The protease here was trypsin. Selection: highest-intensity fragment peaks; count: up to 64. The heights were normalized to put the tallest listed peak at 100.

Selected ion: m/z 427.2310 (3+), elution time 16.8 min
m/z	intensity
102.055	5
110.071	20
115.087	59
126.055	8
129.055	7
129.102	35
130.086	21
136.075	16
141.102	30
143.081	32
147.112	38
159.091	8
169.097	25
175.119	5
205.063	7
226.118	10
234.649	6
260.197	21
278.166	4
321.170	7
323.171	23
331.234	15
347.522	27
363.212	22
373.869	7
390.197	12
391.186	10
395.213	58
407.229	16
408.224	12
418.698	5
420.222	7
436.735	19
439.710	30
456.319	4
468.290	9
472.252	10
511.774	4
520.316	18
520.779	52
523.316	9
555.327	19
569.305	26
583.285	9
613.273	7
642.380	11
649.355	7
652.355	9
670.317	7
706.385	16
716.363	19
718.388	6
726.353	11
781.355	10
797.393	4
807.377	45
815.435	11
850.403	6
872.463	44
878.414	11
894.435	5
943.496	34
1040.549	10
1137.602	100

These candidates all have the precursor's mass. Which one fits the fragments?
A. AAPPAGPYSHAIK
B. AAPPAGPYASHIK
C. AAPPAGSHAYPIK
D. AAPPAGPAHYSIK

Answer: A
The counts of b and y ions that match are 19 for A, 16 for B, 14 for C and 14 for D.

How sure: 99%
Fragment ions: 110.071 (imm. H) | 115.087 (a2) | 129.102 (y1-H2O) | 130.086 (y1-NH3) | 136.075 (imm. Y) | 141.102 (internal-AP-CO) | 143.081 (b2) | 147.112 (y1) | 169.097 (internal-AP) | 226.118 (internal-PAG) | 234.649 (y4²⁺) | 260.197 (y2) | 278.166 (y5²⁺) | 323.171 (internal-PPAG) | 331.234 (y3) | 347.522 (y10³⁺) | 408.224 (b5) | 420.222 (internal-PPAGP) | 436.735 (y8²⁺) | 468.290 (y4) | 472.252 (y9²⁺) | 511.774 (y10-H2O²⁺) | 520.779 (y10²⁺) | 555.327 (y5) | 569.305 (y11²⁺) | 583.285 (internal-PPAGPY) | 718.388 (y6) | 815.435 (y7) | 872.463 (y8) | 943.496 (y9) | 1040.549 (y10) | 1137.602 (y11)